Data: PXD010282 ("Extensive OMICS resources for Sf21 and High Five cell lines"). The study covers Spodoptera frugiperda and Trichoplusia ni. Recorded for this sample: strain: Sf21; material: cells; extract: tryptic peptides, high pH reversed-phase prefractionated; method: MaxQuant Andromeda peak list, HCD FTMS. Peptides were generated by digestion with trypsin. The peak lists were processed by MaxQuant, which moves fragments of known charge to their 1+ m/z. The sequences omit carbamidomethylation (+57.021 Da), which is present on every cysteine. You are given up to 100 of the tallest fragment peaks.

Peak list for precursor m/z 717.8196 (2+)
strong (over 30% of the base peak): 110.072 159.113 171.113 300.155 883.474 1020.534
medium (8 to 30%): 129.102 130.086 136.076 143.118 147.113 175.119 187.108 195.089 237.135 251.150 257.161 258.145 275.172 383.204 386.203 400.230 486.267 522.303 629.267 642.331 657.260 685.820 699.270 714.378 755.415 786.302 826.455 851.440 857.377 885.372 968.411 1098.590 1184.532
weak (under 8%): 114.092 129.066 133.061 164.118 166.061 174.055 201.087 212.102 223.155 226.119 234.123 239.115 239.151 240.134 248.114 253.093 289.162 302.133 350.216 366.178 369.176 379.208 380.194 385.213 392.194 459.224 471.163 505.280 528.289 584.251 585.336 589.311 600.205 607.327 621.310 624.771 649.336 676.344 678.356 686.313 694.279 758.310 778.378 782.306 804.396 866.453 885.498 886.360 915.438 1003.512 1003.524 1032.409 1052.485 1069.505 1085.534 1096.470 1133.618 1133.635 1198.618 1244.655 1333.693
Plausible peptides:
  SVDW(+31.99)HEVM(+15.99)QQK, probability 90%
PTMs: dioxidation on W4 and oxidation on M8 | Formula: C60H91N17O22S | Calculated monoisotopic mass: 1433.6245 Da | Mass error: +0.1 ppm | Measured neutral mass: 1433.625 Da
Peak assignments: 110.072 -> H immonium, 129.102 -> y(1)-H2O, 130.086 -> y(1)-NH3, 147.113 -> y(1), 159.113 -> a(2), 187.108 -> b(2), 257.161 -> y(2)-H2O, 258.145 -> y(2)-NH3, 275.172 -> y(2), 302.133 -> b(3), 366.178 -> internal-HEV, 386.203 -> y(3)-NH3, 471.163 -> internal-DW(+31.99)H, 486.267 -> y(4)-CH4SO, 584.251 -> internal-W(+31.99)HEV, 585.336 -> y(5)-CH4SO, 600.205 -> internal-DW(+31.99)HE, 624.771 -> y(9)^2, 629.267 -> a(5), 649.336 -> y(5), 657.260 -> b(5), 685.820 -> precursor-CH4SO^2, 714.378 -> y(6)-CH4SO, 758.310 -> a(6), 778.378 -> y(6), 786.302 -> b(6), 851.440 -> y(7)-CH4SO, 857.377 -> a(7), 885.372 -> b(7), 915.438 -> y(7), 968.411 -> b(8)-CH4SO, 1032.409 -> b(8), 1069.505 -> y(8)-CH4SO, 1096.470 -> b(9)-CH4SO, 1184.532 -> y(9)-CH4SO